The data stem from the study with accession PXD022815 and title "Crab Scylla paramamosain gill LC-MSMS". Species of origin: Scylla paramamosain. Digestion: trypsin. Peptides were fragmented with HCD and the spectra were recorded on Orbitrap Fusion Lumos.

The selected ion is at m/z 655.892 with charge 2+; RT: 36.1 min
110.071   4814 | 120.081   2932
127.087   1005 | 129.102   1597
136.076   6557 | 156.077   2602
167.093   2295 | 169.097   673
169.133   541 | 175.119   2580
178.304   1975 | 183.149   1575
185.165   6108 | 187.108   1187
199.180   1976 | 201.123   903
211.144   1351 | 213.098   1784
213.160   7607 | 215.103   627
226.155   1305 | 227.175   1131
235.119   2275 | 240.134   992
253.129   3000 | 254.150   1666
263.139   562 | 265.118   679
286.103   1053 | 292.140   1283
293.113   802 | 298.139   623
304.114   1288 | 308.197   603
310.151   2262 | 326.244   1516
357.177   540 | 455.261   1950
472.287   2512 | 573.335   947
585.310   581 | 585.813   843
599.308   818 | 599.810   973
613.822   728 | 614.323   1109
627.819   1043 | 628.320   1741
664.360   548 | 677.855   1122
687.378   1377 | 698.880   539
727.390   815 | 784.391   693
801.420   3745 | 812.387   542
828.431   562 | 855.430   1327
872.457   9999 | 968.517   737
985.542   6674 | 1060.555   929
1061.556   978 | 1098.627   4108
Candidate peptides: {"LVIIANNTPSLR": "firm"}
Modified residues: none | Monoisotopic mass: 1309.7718 Da | Intensity explained: 46% | Bonds covered: 8 of 11 | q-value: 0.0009 | Species: Scylla paramamosain | Observed mass: 1309.769 Da | Order not shown by the fragments: L1-V2, P9-L11
Matched peaks: y1 at 175.12; a2 at 185.17; int(II-CO) at 199.18; int(SL) at 201.12; b2 at 213.16; int(II) at 227.18; b3 at 326.24; y4-NH3 at 455.26; y4 at 472.29; y5 at 573.34; y6 at 687.38; y7-NH3 at 784.39; y7 at 801.42; y8-NH3 at 855.43; y8 at 872.46; y9-NH3 at 968.52; y9 at 985.54; y10 at 1098.63